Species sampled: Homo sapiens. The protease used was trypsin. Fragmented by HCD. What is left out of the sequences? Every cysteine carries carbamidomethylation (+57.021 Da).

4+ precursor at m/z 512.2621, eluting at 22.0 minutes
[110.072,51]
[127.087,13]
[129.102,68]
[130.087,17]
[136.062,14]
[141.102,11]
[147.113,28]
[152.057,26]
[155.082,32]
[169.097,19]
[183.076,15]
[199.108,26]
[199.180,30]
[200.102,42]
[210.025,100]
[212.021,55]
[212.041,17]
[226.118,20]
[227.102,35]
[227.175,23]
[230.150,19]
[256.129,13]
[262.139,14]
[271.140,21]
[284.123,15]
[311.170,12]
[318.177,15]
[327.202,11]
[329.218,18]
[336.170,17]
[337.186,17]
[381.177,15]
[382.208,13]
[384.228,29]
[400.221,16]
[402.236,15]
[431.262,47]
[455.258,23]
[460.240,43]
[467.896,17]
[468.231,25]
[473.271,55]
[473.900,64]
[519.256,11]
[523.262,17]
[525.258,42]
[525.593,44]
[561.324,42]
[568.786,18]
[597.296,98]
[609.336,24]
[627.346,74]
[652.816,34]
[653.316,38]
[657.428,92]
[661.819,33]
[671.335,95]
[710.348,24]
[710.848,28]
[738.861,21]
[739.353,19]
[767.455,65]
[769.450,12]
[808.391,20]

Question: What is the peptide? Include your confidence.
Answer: TKATAPGPEGGGTLHPNPTDK
Chance of being right: 99%

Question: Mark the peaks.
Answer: [(597.30, "y12++"), (671.34, "y6+"), (627.35, "b7+"), (129.10, "y1-H2O+"), (473.90, "y14+++"), (473.27, "b5+"), (110.07, "imm. H"), (525.59, "y16+++ isotope"), (460.24, "y4+"), (525.26, "y16+++"), (653.32, "y13-H2O++ isotope"), (227.10, "int. PE"), (652.82, "y13-H2O++"), (661.82, "y13++"), (155.08, "int. PG"), (384.23, "b4-H2O+"), (147.11, "y1+"), (710.85, "y14++ isotope"), (199.11, "int. PT"), (710.35, "y14++"), (609.34, "b7-H2O+"), (455.26, "b5-H2O+"), (738.86, "y15++"), (808.39, "y7+"), (226.12, "int. APG"), (230.15, "b2+"), (169.10, "int. AP"), (568.79, "y11++"), (336.17, "y6++"), (130.09, "y1-NH3+"), (284.12, "int. GPE"), (402.24, "b4+"), (381.18, "int. PGPE"), (262.14, "y2+"), (127.09, "int. PG-CO"), (141.10, "int. AP-CO")]

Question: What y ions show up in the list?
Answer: y1, y2, y4, y6, y7, y11, y12, y13, y14, y15 and y16.

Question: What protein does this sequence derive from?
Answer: Breast cancer anti-estrogen resistance protein 1 (BCAR1, P56945), residues 608 to 628.

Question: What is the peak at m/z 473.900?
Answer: It is y14+++ at m/z 473.900: the last 14 residues (PEGGGTLHPNPTDK), charge 3+.